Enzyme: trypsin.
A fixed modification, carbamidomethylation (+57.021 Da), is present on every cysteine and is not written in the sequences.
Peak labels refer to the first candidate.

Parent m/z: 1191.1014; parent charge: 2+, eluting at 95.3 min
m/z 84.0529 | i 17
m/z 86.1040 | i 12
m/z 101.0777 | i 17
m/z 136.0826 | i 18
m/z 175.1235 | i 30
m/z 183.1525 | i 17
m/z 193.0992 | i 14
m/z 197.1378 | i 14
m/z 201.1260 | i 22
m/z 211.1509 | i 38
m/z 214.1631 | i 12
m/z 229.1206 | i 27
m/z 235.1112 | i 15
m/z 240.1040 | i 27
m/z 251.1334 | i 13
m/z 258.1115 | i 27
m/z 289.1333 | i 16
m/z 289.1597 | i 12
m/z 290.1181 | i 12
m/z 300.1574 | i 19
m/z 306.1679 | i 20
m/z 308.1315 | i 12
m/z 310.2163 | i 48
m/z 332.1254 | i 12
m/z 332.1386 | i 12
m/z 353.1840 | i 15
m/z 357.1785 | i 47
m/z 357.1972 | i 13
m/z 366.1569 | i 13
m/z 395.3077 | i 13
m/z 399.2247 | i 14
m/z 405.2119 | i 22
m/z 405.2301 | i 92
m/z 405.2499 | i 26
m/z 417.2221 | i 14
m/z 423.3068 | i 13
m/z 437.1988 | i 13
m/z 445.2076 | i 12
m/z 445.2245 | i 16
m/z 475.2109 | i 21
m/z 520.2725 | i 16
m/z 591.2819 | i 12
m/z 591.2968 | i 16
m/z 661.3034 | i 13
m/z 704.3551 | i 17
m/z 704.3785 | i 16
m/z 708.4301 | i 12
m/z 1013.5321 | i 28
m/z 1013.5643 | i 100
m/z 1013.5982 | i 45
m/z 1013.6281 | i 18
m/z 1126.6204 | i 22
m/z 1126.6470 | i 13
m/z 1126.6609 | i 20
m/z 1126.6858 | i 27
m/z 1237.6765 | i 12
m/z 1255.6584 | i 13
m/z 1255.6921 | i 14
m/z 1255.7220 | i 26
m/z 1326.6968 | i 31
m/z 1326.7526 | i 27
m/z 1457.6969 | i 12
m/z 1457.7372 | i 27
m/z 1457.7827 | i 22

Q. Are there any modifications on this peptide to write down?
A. None to report.

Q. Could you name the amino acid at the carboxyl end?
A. The residue is arginine (R).

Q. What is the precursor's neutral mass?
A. Take the m/z, subtract 1.00728, multiply what remains by 2, and you get 2380.188 Da.

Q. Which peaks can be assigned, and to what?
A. y3+ +VMR = 405.23; y5+ +AD = 591.30; y6+ +I = 704.38; y9+ +PLV = 1013.56; y10+ +I = 1126.66; y11+ +E = 1255.72; y12+ +A = 1326.75; y13+ +M = 1457.78; b2+ +VE = 229.12; b3+ +Q = 357.18; y2-NH3+ = 289.13; y11-H2O+ = 1237.68; a2+ = 201.13; int. IAD = 300.16; int. PLV = 310.22; int. VIAD = 399.22

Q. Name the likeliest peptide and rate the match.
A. VEQIGYSFMAEIPLVIADVMR
Certainty: 99%
Runners-up: none found

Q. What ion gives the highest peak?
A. m/z 1013.5643 corresponds to y9+, i.e. the last 9 residues (PLVIADVMR), charge 1+.

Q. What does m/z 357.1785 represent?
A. m/z 357.1785 is due to b3+, that is, the first 3 residues (VEQ), charge 1+.

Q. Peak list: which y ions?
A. y3, y5, y6, y9, y10, y11, y12 and y13.